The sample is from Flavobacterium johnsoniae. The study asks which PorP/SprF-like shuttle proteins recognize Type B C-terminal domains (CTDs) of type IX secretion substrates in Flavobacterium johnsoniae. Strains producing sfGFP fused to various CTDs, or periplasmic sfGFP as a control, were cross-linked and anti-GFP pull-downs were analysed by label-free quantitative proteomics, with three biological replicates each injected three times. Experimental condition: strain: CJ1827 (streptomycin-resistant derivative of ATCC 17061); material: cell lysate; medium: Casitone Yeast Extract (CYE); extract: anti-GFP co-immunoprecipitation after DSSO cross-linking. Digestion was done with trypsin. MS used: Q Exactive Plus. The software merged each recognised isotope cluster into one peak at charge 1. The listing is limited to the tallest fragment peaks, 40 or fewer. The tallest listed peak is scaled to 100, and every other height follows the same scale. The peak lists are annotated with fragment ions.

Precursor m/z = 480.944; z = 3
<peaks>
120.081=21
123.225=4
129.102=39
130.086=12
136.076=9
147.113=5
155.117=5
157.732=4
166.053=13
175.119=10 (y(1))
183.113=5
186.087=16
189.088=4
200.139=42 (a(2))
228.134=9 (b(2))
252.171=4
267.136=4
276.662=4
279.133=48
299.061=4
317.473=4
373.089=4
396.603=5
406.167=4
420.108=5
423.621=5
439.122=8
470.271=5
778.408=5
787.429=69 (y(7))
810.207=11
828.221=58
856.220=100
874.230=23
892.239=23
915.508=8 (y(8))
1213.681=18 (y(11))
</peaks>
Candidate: NLANIKPLETTAR [probable, 90%]
Theoretical neutral mass: 1439.8096 Da
Cleavages seen: 4 of 12
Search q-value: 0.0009
Source protein: Fjo10 (fjo10, Q9EZL5)
Residues: 27-39
Species: Flavobacterium johnsoniae
Measured neutral mass: 1439.810 Da